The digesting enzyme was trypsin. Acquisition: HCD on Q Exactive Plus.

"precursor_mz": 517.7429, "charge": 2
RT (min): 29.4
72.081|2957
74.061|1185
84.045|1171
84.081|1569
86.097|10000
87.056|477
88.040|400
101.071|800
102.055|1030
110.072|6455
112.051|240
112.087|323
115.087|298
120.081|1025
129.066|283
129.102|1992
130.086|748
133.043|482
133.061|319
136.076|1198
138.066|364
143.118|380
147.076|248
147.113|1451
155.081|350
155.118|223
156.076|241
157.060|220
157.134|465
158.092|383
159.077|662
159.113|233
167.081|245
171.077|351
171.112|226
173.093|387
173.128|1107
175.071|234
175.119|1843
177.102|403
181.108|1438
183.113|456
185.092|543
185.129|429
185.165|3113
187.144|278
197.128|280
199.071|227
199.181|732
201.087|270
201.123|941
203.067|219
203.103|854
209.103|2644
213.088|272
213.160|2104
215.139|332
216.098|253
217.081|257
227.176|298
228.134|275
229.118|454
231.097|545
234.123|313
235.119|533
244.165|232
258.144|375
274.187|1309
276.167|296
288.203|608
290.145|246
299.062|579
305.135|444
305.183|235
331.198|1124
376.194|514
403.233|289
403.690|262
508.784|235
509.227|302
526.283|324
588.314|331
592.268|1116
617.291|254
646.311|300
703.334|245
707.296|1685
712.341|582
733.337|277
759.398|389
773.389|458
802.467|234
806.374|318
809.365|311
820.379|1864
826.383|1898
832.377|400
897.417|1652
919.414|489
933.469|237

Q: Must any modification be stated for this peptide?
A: Modifications to report: none.

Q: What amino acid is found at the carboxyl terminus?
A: Arginine, R.

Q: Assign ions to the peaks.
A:
  175.119 y1+ +R
  712.341 y6+
  826.383 y7+ +N
  897.417 y8+ +A
  209.103 b2+ +HA
  158.092 y1-NH3+
  809.365 y7-NH3+
  305.135 b3-H2O+
  181.108 a2+
  509.227 precursor-NH3++
  84.045 imm. E-H2O
  87.056 imm. N
  102.055 imm. E
  110.072 imm. H
  112.087 imm. R-NH3
  120.081 imm. F

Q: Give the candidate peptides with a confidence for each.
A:
1. HANGEFFGR | 0.99
Further peaks fit a co-eluting peptide: VLIDSEGGSR (2+, m/z 516.77): b2+ 213.160, y4+ 376.194, y6+ 592.268, y7+ 707.296, y8+ 820.379, y9+ 933.469